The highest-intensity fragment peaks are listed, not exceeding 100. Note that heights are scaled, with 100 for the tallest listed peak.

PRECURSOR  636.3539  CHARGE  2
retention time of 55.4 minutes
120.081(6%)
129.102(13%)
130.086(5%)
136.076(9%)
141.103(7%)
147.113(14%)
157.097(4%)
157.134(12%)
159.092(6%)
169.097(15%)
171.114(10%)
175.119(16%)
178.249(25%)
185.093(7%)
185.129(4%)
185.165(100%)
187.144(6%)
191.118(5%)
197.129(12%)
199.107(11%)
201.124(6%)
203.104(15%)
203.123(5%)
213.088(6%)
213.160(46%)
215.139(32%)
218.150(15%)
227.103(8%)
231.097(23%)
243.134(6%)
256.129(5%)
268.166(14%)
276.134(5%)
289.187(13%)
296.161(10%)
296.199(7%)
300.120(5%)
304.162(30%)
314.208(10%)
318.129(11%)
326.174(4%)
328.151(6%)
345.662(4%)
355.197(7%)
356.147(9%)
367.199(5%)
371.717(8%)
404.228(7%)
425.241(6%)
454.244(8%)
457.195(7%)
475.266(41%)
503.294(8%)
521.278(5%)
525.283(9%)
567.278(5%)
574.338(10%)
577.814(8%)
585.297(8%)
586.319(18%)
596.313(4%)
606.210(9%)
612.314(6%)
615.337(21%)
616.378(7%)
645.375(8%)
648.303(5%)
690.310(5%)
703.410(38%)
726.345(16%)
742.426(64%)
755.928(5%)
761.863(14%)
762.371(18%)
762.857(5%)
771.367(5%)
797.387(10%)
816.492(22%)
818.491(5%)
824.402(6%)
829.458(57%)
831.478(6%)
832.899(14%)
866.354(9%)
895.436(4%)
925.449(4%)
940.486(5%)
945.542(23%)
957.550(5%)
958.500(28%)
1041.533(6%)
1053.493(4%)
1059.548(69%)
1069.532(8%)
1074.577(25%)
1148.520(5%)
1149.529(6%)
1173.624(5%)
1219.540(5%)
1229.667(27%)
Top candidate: VLTESPAVWAAK
Confidence: 99%
Formula: C59H94N14O17; Mass error: +0.9 ppm; Share of listed intensity explained: 56%; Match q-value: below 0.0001; Protein: Outer membrane protein-like protein (Moth_2342, Q2RG11); Order not fixed by the main ion series: V1-L2
Identified fragments: 129.102 y1-H2O+, 130.086 y1-NH3+, 141.103 int(PA-CO), 147.113 y1+, 157.097 int(SP-CO), 159.092 immonium W, 169.097 int(PA), 171.114 int(AV), 185.093 int(SP), 185.165 a2+, 187.144 int(LT-CO), 197.129 int(LT-H2O), 201.124 y2-NH3+, 203.104 int(TE-CO), 213.088 int(TE-H2O), 213.160 b2+, 215.139 int(LT), 218.150 y2+, 231.097 int(TE), 256.129 int(SPA), 268.166 int(PAV), 289.187 y3+, 296.199 b3-H2O+, 300.120 int(TES-H2O), 314.208 b3+, 318.129 int(TES), 355.197 int(SPAV), 371.717 y7++, 425.241 b4-H2O+, 454.244 int(PAVW), 475.266 y4+, 521.278 y10-H2O++, 525.283 int(PAVWA), 574.338 y5+, 577.814 y11-H2O++, 645.375 y6+, 742.426 y7+, 829.458 y8+, 940.486 y9-H2O+, 958.500 y9+, 1041.533 y10-H2O+, 1059.548 y10+

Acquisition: The specimen is from Moorella thermoacetica ATCC 39073. Sample details: strain: ATCC 39073. Digestion: trypsin. Mass spectrometer: Orbitrap Fusion Lumos. Fragmentation method: HCD.